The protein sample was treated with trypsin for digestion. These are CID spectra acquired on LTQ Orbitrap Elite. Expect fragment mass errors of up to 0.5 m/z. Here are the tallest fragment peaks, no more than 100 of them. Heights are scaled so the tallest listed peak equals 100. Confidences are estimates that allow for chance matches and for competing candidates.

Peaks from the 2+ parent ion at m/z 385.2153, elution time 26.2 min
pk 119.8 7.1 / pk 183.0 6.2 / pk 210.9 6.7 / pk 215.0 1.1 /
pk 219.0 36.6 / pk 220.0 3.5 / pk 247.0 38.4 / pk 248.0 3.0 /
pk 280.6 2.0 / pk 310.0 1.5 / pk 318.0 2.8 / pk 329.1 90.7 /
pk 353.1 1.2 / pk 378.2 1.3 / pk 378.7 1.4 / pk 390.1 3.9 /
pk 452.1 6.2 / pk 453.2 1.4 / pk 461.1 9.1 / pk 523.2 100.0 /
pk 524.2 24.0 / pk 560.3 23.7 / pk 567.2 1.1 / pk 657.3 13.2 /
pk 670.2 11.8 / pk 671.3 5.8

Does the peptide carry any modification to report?
None to report.

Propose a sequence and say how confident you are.
VFAAYAK
Estimated probability: 0.90

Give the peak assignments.
ion	m/z
y5	523.2
b2	247.0
a2	219.0
y5 isotope	524.2
y6	670.2
imm F	119.8
y4	452.1
y6 isotope	671.3
b3	318.0
y4 isotope	453.2

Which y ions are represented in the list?
y4, y5 and y6.

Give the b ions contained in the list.
b2 and b3.